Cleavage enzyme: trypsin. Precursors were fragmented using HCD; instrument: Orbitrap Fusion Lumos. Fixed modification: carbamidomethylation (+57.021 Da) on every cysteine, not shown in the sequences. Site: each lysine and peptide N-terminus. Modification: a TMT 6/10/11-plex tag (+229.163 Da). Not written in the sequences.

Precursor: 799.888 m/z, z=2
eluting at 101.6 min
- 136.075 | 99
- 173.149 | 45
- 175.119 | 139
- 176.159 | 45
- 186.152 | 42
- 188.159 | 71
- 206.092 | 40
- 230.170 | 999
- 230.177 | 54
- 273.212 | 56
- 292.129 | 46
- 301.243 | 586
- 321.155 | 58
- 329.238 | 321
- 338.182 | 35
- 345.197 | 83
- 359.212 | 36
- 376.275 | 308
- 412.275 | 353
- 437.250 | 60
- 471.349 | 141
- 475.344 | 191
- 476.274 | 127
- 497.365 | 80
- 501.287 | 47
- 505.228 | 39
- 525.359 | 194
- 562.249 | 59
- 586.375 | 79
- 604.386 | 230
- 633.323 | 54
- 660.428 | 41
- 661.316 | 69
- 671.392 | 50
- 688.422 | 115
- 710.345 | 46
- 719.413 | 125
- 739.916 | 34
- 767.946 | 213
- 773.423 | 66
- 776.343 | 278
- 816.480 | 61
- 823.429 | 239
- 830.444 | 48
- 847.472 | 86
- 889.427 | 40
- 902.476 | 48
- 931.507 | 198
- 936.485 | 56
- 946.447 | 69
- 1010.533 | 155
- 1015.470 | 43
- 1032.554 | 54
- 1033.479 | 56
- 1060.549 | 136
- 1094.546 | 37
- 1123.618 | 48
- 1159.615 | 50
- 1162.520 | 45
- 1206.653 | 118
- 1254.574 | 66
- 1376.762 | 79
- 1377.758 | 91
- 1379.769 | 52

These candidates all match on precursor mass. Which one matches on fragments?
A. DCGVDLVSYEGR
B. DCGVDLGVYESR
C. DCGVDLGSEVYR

C
Matching the b and y ions to the spectrum gives 11 for A, 12 for B and 16 for C.

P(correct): 99%
Ions assigned: 175.119 [y1+ +R]; 338.182 [y2+ +Y]; 437.250 [y3+ +V]; 710.345 [y6+ +GSE]; 823.429 [y7+ +L]; 1094.546 [y10+ +GVD]; 1254.574 [y11+ +C]; 345.197 [b1+ +D]; 505.228 [b2+ +C]; 562.249 [b3+ +G]; 661.316 [b4+ +V]; 776.343 [b5+ +D]; 889.427 [b6+ +L]; 946.447 [b7+ +G]; 1033.479 [b8+ +S]; 1162.520 [b9+ +E]; 321.155 [y2-NH3+]; 1015.470 [b8-H2O+]; 633.323 [a4+]; 136.075 [imm. Y]; 230.170 [intact tag]
Apparently also in the isolation window: VM[Oxidation]IYQDEVK, 2+, precursor 799.95. Ions: 376.275 [y1+]; 475.344 [y2+]; 476.274 [b2+]; 604.386 [y3+]; 719.413 [y4+]; 847.472 [y5+]; 1010.533 [y6+]; 1123.618 [y7+]